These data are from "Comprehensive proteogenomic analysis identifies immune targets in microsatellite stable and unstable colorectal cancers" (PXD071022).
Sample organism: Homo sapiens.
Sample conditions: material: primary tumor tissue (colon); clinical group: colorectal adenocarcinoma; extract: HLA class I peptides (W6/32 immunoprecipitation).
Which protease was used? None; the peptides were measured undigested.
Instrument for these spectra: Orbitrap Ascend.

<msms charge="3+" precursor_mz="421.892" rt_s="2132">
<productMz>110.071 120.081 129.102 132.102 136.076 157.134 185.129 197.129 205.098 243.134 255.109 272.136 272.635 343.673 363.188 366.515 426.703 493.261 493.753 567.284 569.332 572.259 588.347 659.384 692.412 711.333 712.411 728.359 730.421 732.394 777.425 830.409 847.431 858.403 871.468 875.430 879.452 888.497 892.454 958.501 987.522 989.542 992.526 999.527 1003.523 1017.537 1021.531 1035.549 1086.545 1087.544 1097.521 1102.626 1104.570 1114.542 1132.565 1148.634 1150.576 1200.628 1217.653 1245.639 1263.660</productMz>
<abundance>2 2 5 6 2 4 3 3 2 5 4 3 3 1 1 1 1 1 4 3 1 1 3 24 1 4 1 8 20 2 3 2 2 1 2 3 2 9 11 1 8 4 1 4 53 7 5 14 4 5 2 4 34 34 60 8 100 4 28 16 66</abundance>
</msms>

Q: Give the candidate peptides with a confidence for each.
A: DRYHRFKEL
Match confidence: 0.99

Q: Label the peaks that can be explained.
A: y(1) at 132.102 | y(5) at 692.412 | y(7) at 992.526 | y(8) at 1148.634 | b(2) at 272.136 | b(4) at 572.259 | b(5) at 728.359 | b(6) at 875.430 | b(7) at 1003.523 | b(8) at 1132.565 | y(2)-H2O at 243.134 | b(2)-NH3 at 255.109 | b(5)-NH3 at 711.333 | b(6)-NH3 at 858.403 | b(7)-H2O^2 at 493.261 | b(7)-NH3^2 at 493.753 | a(6) at 847.431 | a(8) at 1104.570 | p at 1263.660 | internal HRFK at 569.332 | imm. H at 110.071 | imm. F at 120.081 | imm. Y at 136.076

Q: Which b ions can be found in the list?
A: b2, b4, b5, b6, b7 and b8.

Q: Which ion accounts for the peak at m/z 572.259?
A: What appears at m/z 572.259 is b(4), namely the first 4 residues (DRYH), charge 1+.

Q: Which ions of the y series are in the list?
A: y1, y5, y7 and y8.

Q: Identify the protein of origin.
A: Spectrin alpha chain, non-erythrocytic 1 (SPTAN1, Q13813), residues 24 to 32.